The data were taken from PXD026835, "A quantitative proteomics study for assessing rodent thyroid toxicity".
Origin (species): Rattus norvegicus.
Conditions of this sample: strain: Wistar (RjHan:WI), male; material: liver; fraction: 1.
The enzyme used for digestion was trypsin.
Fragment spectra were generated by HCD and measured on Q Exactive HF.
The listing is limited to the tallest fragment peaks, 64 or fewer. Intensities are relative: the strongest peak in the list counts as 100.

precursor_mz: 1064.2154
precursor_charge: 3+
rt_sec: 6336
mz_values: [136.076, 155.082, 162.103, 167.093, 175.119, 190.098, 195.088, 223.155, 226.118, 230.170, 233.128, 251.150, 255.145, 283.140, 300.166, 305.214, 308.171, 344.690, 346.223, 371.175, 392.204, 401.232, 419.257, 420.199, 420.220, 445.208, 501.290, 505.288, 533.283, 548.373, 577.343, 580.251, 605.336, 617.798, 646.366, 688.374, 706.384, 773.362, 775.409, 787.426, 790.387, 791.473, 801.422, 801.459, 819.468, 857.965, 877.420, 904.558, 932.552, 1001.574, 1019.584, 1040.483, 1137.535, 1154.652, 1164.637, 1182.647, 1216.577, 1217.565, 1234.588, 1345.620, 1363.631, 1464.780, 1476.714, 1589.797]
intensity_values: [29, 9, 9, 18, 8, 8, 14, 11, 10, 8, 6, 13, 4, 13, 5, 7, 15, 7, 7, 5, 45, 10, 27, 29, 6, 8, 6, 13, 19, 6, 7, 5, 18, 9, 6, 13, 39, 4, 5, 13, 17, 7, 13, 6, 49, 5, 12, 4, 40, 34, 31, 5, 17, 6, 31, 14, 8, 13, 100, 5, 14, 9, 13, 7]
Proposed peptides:
#1 (+304.21)-NWTLLSYPGAGHLIEPPYSPLC(+57.02)SASR (prob. 99%)
Elemental formula: C139[13C]7H221N35[15N]2O41S
Calculated monoisotopic mass: 3189.6242 Da
Error: +0.1 ppm
Intensity explained: 83%
Bonds covered: 19 of 25
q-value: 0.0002
Protein: Bile acid-CoA:amino acid N-acyltransferase (Baat, Q63276)
Residues: 351-376
Observed mass: 3189.624 Da
Ions assigned: 136.076 = imm Y, 155.082 = PG internal, 167.093 = GH-CO internal, 175.119 = y1, 195.088 = GH internal, 223.155 = HL-CO internal, 226.118 = PGA internal, 251.150 = HL internal, 283.140 = PGAG internal, 305.214 = intact tag, 308.171 = GHL internal, 371.175 = PLC(+57.02) internal, 419.257 = b1, 420.199 = PGAGH internal, 420.220 = y4, 445.208 = PPYS internal, 533.283 = PGAGHL internal, 577.343 = a2, 580.251 = y5, 605.336 = b2, 617.798 = y11^2, 688.374 = b3-H2O, 706.384 = b3, 773.362 = y7-NH3, 790.387 = y7, 791.473 = a4, 801.422 = b12^2, 801.459 = b4-H2O, 819.468 = b4, 857.965 = b13^2, 877.420 = y8, 904.558 = a5, 932.552 = b5, 1001.574 = b6-H2O, 1019.584 = b6, 1040.483 = y9, 1137.535 = y10, 1154.652 = a7, 1164.637 = b7-H2O, 1182.647 = b7, 1216.577 = y11-H2O, 1217.565 = y11-NH3, 1234.588 = y11, 1345.620 = y12-H2O, 1363.631 = y12, 1464.780 = b11, 1476.714 = y13, 1589.797 = y14